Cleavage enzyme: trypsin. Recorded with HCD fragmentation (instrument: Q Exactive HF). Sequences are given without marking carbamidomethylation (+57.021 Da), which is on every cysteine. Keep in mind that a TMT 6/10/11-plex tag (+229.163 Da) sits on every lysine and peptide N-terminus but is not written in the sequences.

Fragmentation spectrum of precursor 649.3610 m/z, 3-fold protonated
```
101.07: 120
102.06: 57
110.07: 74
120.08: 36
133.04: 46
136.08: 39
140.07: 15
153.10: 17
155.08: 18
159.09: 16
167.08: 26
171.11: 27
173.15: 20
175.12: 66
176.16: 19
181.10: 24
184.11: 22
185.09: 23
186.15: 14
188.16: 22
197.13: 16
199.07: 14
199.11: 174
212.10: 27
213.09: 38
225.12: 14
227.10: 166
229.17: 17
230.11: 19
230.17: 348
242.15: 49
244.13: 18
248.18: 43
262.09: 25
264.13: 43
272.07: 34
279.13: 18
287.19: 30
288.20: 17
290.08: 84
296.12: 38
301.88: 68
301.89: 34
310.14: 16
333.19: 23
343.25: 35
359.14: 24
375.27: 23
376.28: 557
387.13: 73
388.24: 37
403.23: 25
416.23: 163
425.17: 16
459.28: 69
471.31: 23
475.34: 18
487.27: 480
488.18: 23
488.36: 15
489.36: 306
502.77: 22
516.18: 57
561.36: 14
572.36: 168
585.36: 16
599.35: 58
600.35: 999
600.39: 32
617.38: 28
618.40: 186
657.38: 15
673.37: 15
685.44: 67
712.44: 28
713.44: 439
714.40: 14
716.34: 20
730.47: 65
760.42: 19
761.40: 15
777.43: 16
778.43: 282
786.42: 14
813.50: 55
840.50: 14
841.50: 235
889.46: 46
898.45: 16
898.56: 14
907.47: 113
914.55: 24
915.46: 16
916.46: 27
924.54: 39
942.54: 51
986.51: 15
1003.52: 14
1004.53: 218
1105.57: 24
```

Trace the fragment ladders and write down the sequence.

Precursor m/z 649.3610, charge 3+, neutral mass 1945.061 Da.

The y series goes from the C-terminus, and its starting value is water plus a proton (19.018):
y1 376.28: +357.26 = K(+229.16)
y2 489.36: +113.08 = L/I
y3 618.40: +129.04 = E
y4 778.43: +160.03 = C(+57.02)
y5 907.47: +129.04 = E
y6 1004.53: +97.06 = P
y7 1105.57: +101.04 = T
Step from the last y ion to MH+: 840.50 = an unread stretch

b series from the N-terminal end, starting value H+ (1.007):
b1 287.19: +286.18 = G with the terminal +229.16
b2 416.23: +129.04 = E
b3 487.27: +71.04 = A
b4 600.35: +113.08 = L/I
b5 713.44: +113.09 = L/I
b6 841.50: +128.06 = Q
b7 942.54: +101.04 = T

Peptide matched to the spectrum: GEALLQTPECEIK, computed mass 1945.060 Da. Caveat: nothing in these steps tells L from I.

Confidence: 0.99
Peaks accounted for:
* 101.07 = imm Q
* 102.06 = imm E
* 133.04 = imm C(cam)
* 171.11 = int TP-CO
* 181.10 = int TP-H2O
* 199.11 = int TP
* 212.10 = int QT-H2O
* 227.10 = int PE
* 230.11 = int QT
* 230.17 = intact tag
* 242.15 = int LQ
* 262.09 = int EC-CO
* 272.07 = int EC-H2O
* 287.19 = b1
* 290.08 = int EC
* 376.28 = y1
* 387.13 = int PEC
* 388.24 = a2
* 416.23 = b2
* 459.28 = a3
* 487.27 = b3
* 488.18 = int TPEC
* 489.36 = y2
* 502.77 = y6 2+
* 516.18 = int PECE
* 572.36 = a4
* 600.35 = b4
* 600.39 = y3-H2O
* 618.40 = y3
* 685.44 = a5
* 713.44 = b5
* 760.42 = y4-H2O
* 761.40 = y4-NH3
* 778.43 = y4
* 813.50 = a6
* 841.50 = b6
* 889.46 = y5-H2O
* 907.47 = y5
* 914.55 = a7
* 924.54 = b7-H2O
* 942.54 = b7
* 1004.53 = y6
* 1105.57 = y7